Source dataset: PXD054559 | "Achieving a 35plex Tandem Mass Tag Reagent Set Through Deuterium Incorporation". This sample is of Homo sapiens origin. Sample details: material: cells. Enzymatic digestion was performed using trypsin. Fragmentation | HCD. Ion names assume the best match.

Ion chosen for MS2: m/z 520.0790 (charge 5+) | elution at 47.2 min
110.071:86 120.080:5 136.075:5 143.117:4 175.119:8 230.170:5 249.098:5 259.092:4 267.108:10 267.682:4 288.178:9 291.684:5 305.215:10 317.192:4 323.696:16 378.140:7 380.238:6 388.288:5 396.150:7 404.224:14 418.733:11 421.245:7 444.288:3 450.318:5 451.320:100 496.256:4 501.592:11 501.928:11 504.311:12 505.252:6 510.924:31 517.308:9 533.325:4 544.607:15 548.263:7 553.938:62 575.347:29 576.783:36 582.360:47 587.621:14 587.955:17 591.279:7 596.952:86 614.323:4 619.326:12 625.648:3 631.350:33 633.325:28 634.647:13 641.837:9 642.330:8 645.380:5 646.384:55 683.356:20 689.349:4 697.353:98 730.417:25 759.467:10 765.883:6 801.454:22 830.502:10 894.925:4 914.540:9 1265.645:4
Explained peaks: 451.320 y1, 582.360 y2, 291.684 y2²⁺, 418.733 b4²⁺, 576.783 b7²⁺, 1265.645 b8, 633.325 b8²⁺, 697.353 b9²⁺, 765.883 b10²⁺, 510.924 b10³⁺, 553.938 b11³⁺, 894.925 b12²⁺, 596.952 b12³⁺, 634.647 b13³⁺, 249.098 int. HE-H2O, 259.092 int. EE, 267.108 int. HE, 378.140 int. HEE-H2O, 396.150 int. HEE, 110.071 imm(H), 136.075 imm(Y), 305.215 tag ion
Rank 1: (+304.21)-RPYDSDNLQHEELLMK(+304.21) (0.99)
PTMs: a TMTpro tag on the N-terminus and a TMTpro tag on K16 | Calculated monoisotopic mass: 2595.3612 Da | Explained intensity: 59% | Species: Homo sapiens | Observed mass: 2595.359 Da | Order not fixed by the main ion series: R1-D4, S5-N7